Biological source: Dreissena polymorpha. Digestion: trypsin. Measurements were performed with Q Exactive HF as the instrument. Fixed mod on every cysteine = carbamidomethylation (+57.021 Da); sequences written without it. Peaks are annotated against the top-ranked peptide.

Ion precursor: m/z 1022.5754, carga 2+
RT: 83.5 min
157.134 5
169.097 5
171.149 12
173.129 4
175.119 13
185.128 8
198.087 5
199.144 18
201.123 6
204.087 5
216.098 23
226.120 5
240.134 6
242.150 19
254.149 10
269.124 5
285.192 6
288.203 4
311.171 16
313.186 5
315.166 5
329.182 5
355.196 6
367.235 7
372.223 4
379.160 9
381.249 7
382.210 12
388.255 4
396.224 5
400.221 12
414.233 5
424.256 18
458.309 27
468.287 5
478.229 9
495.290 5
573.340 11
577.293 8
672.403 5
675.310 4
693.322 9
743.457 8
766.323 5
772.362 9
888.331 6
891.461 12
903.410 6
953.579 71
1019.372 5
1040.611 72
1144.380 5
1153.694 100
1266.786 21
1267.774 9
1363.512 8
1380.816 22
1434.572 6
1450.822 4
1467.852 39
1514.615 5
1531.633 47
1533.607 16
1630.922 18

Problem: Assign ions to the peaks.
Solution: 157.134 is int. IA-CO | 171.149 is a2 | 173.129 is int. LS-CO | 175.119 is y1 | 185.128 is int. IA | 198.087 is int. SQ-H2O | 199.144 is b2 | 201.123 is int. LS | 216.098 is int. SQ | 288.203 is y2 | 315.166 is int. VSQ | 379.160 is int. SQY | 381.249 is int. PIAV | 396.224 is b4-H2O | 414.233 is b4 | 458.309 is y4 | 468.287 is y9-H2O++ | 478.229 is int. VSQY | 573.340 is y5 | 577.293 is b5 | 672.403 is y6 | 891.461 is b8 | 953.579 is y9 | 1040.611 is y10 | 1153.694 is y11 | 1266.786 is y12 | 1380.816 is y13 | 1450.822 is y14-NH3 | 1467.852 is y14 | 1630.922 is y15

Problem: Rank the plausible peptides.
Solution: VVSQYSNILSPIAVDAVLR
Confidence: 99%